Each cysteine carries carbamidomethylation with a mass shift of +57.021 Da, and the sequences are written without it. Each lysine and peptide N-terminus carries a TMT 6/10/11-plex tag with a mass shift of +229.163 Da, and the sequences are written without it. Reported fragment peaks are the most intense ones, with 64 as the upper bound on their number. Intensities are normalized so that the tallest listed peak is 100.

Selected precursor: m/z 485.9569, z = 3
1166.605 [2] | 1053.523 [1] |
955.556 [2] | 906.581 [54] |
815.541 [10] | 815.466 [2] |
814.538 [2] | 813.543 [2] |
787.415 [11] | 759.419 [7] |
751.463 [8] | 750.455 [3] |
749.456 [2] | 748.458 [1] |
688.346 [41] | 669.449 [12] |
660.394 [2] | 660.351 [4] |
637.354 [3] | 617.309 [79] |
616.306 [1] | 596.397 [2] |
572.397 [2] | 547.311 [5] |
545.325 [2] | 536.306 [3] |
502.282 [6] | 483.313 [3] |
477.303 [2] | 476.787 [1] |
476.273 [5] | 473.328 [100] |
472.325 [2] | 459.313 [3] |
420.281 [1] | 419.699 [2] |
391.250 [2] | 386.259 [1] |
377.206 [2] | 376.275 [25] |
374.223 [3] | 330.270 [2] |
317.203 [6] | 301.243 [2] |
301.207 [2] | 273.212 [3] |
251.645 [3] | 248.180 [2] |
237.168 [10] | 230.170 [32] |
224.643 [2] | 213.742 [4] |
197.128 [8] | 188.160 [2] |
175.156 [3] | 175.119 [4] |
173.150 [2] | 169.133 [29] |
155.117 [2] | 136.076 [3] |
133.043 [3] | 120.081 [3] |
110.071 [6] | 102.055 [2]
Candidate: SGQDAVPVPK
P(correct): 0.99
Modifications: only the fixed ones; Calculated mass: 1454.8499 Da; Intensity explained: 68%; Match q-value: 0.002; From protein: Potassium-transporting ATPase alpha chain 1 (ATP4A, P20648); Residues: 446-455; Species: Homo sapiens; Measured neutral mass: 1454.849 Da; Residues whose order the peaks leave open: none
Peak annotations:
376.275  y1+
473.328  y2+
237.168  y2++
572.397  y3+
669.449  y4+
420.281  y6++
317.203  b1+
374.223  b2+
502.282  b3+
617.309  b4+
688.346  b5+
787.415  b6+
660.351  a5+
759.419  a6+
169.133  internal VP-CO
197.128  internal VP
230.170  tag ion

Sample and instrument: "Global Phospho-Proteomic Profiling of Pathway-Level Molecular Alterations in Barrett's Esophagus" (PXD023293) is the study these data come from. Source organism: Homo sapiens. Conditions of this sample: material: esophageal biopsy; multiplexed: Barrett's esophagus, paired adjacent normal and non-Barrett's control biopsies. The protease used was trypsin. Mass spectrometer: Q Exactive HF-X. Note that fragments of known charge are reported as if singly charged.